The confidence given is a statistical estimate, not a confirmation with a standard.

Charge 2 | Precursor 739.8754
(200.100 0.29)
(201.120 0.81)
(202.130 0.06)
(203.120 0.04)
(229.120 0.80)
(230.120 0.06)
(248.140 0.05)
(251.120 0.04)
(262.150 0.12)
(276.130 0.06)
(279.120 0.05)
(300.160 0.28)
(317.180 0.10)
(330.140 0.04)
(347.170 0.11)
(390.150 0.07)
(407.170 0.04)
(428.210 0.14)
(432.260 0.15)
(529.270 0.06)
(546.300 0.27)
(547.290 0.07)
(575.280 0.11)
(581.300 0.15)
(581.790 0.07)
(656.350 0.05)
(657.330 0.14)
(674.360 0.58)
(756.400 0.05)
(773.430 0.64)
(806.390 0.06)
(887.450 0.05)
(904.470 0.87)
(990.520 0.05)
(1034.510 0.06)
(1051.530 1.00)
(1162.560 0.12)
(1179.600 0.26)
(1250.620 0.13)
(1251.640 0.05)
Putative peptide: DLAQFMVQNGLSR (confidence 0.99)
Modifications: none; Elemental formula: C63H103N19O20S; Monoisotopic mass: 1477.7347 Da; Precursor error: +1.0 ppm; Share of listed intensity explained: 87%; Backbone bonds with an ion: 9 of 12; Measured neutral mass: 1477.736 Da
Labelled peaks: 262.15 = y2; 432.26 = y4; 546.30 = y5; 674.36 = y6; 773.43 = y7; 904.47 = y8; 1051.53 = y9; 1179.60 = y10; 1250.62 = y11; 229.12 = b2; 300.16 = b3; 428.21 = b4; 575.28 = b5; 529.27 = y5-NH3; 656.35 = y6-H2O; 657.33 = y6-NH3; 756.40 = y7-NH3; 887.45 = y8-NH3; 1034.51 = y9-NH3; 1162.56 = y10-NH3; 581.30 = y10-H2O++; 581.79 = y10-NH3++; 201.12 = a2; 547.29 = a5; 347.17 = internal AQF

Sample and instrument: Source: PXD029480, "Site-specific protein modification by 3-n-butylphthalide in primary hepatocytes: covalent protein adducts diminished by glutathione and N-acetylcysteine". In terms of species, the sample is from Rattus norvegicus. Enzyme: trypsin. The data come from Q Exactive HF-X.